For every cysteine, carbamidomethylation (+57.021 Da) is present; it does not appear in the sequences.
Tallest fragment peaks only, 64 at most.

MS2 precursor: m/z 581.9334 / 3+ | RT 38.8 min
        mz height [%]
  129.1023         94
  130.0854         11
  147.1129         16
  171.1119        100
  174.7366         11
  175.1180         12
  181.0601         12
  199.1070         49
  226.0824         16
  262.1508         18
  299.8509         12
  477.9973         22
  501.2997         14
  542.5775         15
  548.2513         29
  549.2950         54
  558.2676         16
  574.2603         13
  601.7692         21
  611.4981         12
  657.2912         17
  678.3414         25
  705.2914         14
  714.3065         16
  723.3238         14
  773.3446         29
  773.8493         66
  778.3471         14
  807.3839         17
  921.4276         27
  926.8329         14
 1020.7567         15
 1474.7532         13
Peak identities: 175.12 is y1, 262.15 is y2, 549.30 is y5, 678.34 is y6, 807.38 is y7, 921.43 is y8, 601.77 is y11 2+, 773.34 is y14 2+, 548.25 is y15 3+, 199.11 is b2, 657.29 is y12-NH3 2+, 714.31 is y13-NH3 2+, 171.11 is a2
Best match: TPTNQSGHNEESSISR, probability 0.99
Mods: none
Mass error: -2.1 ppm
Neutral mass: 1742.778 Da
Order not fixed by the main ion series: T3-Q5, S6-H8, S12-I14

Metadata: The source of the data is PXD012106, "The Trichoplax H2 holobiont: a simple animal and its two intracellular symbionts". The biological material was derived from Trichoplax sp. H2. Sample conditions: material: whole animals. Protease: trypsin. Instrument used: Q Exactive. Fragmentation used: HCD.